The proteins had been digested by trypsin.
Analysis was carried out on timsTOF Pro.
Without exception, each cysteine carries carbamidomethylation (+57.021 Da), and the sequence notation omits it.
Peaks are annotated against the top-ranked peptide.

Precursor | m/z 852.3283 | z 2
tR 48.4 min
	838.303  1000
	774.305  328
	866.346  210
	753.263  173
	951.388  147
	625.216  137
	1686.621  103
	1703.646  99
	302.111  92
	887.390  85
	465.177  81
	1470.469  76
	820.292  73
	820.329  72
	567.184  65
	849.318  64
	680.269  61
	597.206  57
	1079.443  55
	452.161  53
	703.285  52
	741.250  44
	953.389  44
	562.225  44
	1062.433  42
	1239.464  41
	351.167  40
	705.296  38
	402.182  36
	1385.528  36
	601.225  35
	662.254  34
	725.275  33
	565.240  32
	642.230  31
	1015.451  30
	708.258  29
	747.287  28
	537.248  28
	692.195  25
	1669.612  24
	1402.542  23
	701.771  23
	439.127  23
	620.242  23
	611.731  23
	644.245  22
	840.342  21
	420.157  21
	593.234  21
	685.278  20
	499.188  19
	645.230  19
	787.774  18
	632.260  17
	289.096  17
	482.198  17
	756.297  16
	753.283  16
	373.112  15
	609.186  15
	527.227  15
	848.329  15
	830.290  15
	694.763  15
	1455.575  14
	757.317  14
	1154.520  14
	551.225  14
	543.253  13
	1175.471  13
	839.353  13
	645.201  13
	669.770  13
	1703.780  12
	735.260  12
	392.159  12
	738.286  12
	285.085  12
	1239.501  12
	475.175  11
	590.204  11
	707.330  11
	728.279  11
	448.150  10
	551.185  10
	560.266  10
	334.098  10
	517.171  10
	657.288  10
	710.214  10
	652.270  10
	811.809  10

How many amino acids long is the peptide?
13 residues long.

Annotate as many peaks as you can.
289.096 internal-CQ; 302.111 b2; 351.167 y3; 439.127 internal-DYC; 465.177 b3; 562.225 y5-64; 565.240 internal-YCQI; 567.184 internal-DYCQ; 611.731 y10-17^2+; 620.242 y10^2+; 669.770 y11-64^2+; 692.195 internal-PDCDGM[Oxidation]; 701.771 y11^2+; 735.260 b5-18; 741.250 y6; 753.263 b5; 774.305 y7-64; 820.292 y7-18; 820.329 parent-64^2+; 838.303 y7; 848.329 b6-18; 849.318 b6-17; 866.346 b6; 887.390 y8-64; 951.388 y8; 1015.451 y9-64; 1079.443 y9; 1175.471 y10-64; 1239.464 y10; 1402.542 y11; 1703.646 parent

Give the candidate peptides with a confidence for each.
WDYCQIPDCDGM[Oxidation]K
Certainty: near certain
Not ruled out: none

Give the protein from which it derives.
Plasminogen (LOC113120498, A0A6P6RM09, Carassius auratus), residues 551 to 563.

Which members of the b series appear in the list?
b2, b3, b5 and b6.

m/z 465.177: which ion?
The signal at m/z 465.177 corresponds to b3, namely the first 3 residues (WDY), charge 1+.